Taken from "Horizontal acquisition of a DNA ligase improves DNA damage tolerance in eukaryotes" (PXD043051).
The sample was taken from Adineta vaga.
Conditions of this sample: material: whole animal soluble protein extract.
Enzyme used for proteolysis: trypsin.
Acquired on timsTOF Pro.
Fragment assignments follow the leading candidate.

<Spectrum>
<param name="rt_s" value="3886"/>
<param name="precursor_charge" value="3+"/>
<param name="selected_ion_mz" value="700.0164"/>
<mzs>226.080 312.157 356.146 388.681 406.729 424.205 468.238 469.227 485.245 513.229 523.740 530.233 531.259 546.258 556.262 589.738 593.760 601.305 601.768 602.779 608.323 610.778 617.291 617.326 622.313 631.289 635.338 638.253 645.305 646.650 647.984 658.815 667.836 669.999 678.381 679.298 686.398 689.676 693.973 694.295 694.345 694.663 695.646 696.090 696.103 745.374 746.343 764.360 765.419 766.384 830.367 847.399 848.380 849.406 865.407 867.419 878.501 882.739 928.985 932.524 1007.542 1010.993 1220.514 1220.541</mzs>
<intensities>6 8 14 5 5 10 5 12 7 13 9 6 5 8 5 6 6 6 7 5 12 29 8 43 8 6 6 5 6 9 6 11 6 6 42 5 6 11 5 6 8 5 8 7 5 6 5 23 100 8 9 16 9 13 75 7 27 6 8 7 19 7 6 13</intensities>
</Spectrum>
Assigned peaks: 226.080 = b2-H2O, 356.146 = int PEE, 424.205 = b7-H2O++, 469.227 = int PEEI, 513.229 = b4-NH3, 546.258 = b9++, 556.262 = int PEEIS, 601.768 = b10-H2O++, 608.323 = y11-H2O++, 610.778 = b10++, 617.291 = b5, 617.326 = y11++, 658.815 = b11-NH3++, 667.836 = y12++, 678.381 = y6, 694.345 = parent-NH3+++, 746.343 = b6-H2O, 764.360 = b6, 765.419 = y7, 847.399 = b7-H2O, 848.380 = b7-NH3, 865.407 = b7, 878.501 = y8, 1007.542 = y9, 1220.541 = b10
Peptide matches:
1. NETK[Carbamidomethyl]SFTPEEISSMVLTK - 35%
2. something unlisted - 65%